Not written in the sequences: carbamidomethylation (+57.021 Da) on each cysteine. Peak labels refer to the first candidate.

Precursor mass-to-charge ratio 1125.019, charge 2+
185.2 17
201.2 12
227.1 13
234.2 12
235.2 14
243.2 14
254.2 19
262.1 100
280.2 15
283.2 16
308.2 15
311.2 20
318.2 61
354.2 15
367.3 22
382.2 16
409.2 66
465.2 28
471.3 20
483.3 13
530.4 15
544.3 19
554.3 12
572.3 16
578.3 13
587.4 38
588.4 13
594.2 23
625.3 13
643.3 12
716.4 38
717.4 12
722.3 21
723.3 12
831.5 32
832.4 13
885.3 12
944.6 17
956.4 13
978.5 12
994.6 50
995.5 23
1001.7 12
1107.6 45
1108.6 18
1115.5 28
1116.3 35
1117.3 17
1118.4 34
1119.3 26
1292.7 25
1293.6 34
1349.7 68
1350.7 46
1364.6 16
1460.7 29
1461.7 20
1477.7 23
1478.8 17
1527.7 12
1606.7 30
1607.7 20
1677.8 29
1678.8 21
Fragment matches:
y(2) +VK[Label:13C(6)15N(2)] 254.2
y(3) +L 367.3
y(4) +Y 530.4
y(5) +G 587.4
y(6) +E 716.4
y(7) +D 831.5
y(8) +Y 994.6
y(9) +I 1107.6
y(11) +GQ 1292.7
y(12) +G 1349.7
y(13) +Q 1477.7
y(14) +E 1606.7
y(15) +A 1677.8
b(2) +TC 262.1
b(3) +F 409.2
b(4) +Y 572.3
b(5) +A 643.3
y(13)-NH3 1460.7
b(5)-H2O 625.3
a(2) 234.2
a(4) 544.3
b(4)-H2O or y(9)++ 554.3
precursor-H2O++ 1116.3
y(5) M+1 588.4
y(6) M+1 717.4
y(7) M+1 832.4
y(8) M+1 995.5
y(9) M+1 1108.6
y(12) M+1 1350.7
y(13)-NH3 M+1 1461.7
y(13) M+1 1478.8
y(14) M+1 1607.7
y(15) M+1 1678.8
Proposed sequence: TCFYAEQGGQIYDEGYLVK[Label:13C(6)15N(2)] (prob. 99%)
Modified residues: a heavy SILAC label on K19; Chemical formula: C95[13C]6H145N21[15N]2O33S; Monoisotopic mass: 2248.0238 Da; Share of listed intensity explained: 62%; Backbone bonds with an ion: 15 of 18; Protein match: Alanine--tRNA ligase, cytoplasmic (AARS1, P49588); Organism: Homo sapiens; Measured neutral mass: 2248.023 Da

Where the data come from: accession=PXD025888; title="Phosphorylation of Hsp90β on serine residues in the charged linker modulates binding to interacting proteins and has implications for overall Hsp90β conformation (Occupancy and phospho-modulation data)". Organism: Homo sapiens. The mass spectrometer was Orbitrap Fusion. Fragment masses are of low resolution, good to about 0.5 m/z.